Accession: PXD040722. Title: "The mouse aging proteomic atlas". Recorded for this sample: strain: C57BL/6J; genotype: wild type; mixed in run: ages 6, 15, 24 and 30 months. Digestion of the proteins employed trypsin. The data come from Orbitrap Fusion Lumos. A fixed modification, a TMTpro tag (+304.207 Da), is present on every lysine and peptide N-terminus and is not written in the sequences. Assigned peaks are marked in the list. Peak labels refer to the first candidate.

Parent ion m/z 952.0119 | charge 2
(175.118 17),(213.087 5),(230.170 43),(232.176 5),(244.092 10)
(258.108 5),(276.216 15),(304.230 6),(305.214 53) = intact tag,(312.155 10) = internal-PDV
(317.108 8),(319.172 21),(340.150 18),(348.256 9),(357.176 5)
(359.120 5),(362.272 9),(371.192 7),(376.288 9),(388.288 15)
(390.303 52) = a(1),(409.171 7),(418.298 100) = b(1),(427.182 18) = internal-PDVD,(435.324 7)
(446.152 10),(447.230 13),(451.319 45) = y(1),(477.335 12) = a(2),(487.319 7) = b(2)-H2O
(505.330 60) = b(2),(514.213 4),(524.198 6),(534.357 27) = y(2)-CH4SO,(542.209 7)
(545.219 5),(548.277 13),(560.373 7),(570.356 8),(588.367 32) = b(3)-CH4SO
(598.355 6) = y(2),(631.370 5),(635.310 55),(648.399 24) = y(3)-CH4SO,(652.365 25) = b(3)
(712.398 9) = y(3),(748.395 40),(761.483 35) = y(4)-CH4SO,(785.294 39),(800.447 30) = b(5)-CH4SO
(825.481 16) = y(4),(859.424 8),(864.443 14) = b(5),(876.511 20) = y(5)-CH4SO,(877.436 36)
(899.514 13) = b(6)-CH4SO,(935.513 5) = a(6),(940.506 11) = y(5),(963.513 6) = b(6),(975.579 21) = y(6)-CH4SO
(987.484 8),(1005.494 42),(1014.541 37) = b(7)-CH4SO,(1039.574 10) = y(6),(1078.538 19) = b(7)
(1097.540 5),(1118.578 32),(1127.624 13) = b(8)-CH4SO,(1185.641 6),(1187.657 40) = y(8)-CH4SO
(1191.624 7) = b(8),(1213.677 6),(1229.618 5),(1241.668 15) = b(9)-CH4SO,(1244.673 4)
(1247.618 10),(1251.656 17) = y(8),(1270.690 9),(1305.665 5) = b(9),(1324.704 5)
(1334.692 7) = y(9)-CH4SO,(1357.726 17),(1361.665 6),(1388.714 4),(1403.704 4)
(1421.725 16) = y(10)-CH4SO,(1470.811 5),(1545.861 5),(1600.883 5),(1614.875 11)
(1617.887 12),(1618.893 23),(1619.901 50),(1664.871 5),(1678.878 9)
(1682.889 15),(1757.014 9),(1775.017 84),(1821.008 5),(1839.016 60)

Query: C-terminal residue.
Lysine [K].

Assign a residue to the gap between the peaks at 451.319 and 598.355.
The distance between the peaks is 147.036, which fits the residue mass of methionine (M) with oxidation, 147.035.

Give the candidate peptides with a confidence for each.
#1 ISM(+15.99)PDVDLNM(+15.99)K (99%)

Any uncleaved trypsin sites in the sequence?
No, none.

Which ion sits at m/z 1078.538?
The annotation at m/z 1078.538 is b(7), which stands for the first 7 residues (ISMPDVD), charge 1+.